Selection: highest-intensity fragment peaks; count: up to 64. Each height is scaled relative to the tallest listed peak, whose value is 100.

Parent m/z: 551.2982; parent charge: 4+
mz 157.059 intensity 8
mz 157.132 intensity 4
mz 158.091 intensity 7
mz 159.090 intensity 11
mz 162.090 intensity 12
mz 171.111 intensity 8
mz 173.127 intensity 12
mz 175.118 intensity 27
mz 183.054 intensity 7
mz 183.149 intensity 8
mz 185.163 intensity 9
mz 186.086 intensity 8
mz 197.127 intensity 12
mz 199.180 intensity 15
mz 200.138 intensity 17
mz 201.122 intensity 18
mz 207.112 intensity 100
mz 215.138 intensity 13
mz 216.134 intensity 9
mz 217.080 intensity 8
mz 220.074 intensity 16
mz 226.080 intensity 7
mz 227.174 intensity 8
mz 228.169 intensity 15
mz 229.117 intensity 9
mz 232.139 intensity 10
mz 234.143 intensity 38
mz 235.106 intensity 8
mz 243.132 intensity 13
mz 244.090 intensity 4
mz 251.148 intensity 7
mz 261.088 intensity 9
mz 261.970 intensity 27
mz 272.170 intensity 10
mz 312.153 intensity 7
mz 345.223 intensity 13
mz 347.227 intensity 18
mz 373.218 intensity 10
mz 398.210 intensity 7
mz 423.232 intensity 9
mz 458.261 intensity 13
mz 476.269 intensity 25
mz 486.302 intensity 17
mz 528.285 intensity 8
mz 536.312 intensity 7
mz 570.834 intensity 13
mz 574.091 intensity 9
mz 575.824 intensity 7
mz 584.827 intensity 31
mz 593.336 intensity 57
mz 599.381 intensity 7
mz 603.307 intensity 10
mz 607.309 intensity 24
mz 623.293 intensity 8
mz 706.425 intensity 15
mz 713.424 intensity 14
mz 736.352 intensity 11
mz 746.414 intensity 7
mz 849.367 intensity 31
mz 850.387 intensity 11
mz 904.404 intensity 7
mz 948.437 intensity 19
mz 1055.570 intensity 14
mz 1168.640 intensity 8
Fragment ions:
- y2, 234.143
- y3, 347.227
- y4, 476.269
- y5, 607.309
- y6, 736.352
- y7, 850.387
- b2, 228.169
- b9, 1055.570
- b9^2+, 528.285
- b10, 1168.640
- b10^2+, 584.827
- y2-H2O, 216.134
- y4-H2O, 458.261
- y8-NH3, 904.404
- b10-H2O^2+, 575.824
Match: VKVNKEDIELIANEMEISK
Estimated probability: 0.99
Alternatives: none close
Modified residues: none
Molecular formula: C95H164N24O33S
Error: +1.1 ppm
Bonds covered: 9 of 18
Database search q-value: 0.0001
Neutral mass: 2201.164 Da
Stretches of unproven order: V1-K2, V3-E9, I11-A12, S18-K19

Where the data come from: Species sampled: Trichoplax sp. H2. Sample conditions: material: whole animals. The digest was prepared with trypsin. Instrument: Q Exactive, HCD.